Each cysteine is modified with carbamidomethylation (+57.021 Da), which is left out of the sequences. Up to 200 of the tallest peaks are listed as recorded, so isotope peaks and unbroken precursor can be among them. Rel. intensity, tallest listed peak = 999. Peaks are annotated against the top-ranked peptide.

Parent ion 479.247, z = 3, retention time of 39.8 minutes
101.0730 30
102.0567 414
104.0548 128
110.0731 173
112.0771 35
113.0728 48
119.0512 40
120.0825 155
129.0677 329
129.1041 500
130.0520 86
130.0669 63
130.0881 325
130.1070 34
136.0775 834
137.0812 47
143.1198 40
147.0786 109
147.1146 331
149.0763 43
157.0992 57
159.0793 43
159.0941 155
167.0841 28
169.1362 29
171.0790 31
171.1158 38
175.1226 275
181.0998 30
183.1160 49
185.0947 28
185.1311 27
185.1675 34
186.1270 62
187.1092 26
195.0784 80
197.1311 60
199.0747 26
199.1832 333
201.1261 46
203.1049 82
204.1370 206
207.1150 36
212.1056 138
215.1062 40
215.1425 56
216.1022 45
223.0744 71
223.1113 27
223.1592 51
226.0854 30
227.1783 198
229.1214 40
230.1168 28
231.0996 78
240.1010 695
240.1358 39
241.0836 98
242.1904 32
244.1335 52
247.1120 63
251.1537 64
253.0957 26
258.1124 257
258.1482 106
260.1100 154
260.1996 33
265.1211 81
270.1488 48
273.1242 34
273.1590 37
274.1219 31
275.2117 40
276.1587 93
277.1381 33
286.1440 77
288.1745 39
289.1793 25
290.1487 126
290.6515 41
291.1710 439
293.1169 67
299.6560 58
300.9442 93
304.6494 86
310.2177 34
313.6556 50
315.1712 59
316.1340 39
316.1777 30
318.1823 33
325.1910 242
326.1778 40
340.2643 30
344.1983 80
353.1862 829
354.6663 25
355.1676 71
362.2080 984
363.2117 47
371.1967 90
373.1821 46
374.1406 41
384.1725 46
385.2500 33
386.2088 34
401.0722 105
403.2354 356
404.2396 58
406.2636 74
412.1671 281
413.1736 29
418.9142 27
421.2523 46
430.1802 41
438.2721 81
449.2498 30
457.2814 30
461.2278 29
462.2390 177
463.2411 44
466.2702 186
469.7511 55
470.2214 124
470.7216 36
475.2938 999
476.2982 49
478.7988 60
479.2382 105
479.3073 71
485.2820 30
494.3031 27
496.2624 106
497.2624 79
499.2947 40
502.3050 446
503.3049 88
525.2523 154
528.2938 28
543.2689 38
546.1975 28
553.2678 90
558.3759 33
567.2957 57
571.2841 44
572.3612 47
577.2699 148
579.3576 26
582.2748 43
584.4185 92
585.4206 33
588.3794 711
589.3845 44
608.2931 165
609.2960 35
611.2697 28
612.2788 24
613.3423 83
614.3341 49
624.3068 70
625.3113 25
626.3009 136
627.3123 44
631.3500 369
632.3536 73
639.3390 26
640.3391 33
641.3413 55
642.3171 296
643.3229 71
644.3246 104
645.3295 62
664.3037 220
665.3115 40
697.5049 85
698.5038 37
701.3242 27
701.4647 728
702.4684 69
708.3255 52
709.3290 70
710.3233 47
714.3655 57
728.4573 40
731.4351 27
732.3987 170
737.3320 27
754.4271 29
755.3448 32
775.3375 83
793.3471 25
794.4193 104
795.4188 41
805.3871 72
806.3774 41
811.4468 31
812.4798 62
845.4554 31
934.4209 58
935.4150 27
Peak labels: y1 = 175.1226, y2 = 290.1487, y3 = 403.2354, y4 = 502.3050, y5 = 631.3500, y6 = 794.4193, b2 = 244.1335, b3 = 373.1821, b4 = 470.2214, b5 = 571.2841, b5^2 = 286.1440, b6 = 642.3171, b7 = 805.3871, b8 = 934.4209, y2-NH3 = 273.1242, y3-NH3 = 386.2088, y4-NH3 = 485.2820, y5-H2O = 613.3423, y5-NH3 = 614.3341, b3-H2O = 355.1676, b5-H2O = 553.2678, b5-H2O^2 = 277.1381, b6-H2O = 624.3068, Imm-E = 102.0567, Imm-Y = 136.0775, Imm-Y isotope = 137.0812, y3 isotope = 404.2396, y4 isotope = 503.3049, b6-H2O isotope = 625.3113, y5 isotope = 632.3536, b6 isotope = 643.3229, y6 isotope = 795.4188
Sequence: KDEPTAYEVLDR
Reliability: 99%
PTMs: none; Formula: C62H98N16O23; Theoretical neutral mass: 1434.6991 Da; Neutral mass: 1434.719 Da; Residues the ladder does not order: K1-D2
Probable second peptide in the scan: EYHLTESDWEK (3+, m/z 479.56): y1 = 147.1146, y2 = 276.1587, b2 = 293.1169, b3 = 430.1802, y3 = 462.2390, y4 = 577.2699, y5 = 664.3037, y6 = 793.3471

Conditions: Sample details: material: bacterial cells; medium: meat simulation medium; time: exponential growth phase. Cleavage enzyme: trypsin. Fragment spectra were generated by HCD and measured on Q Exactive HF-X.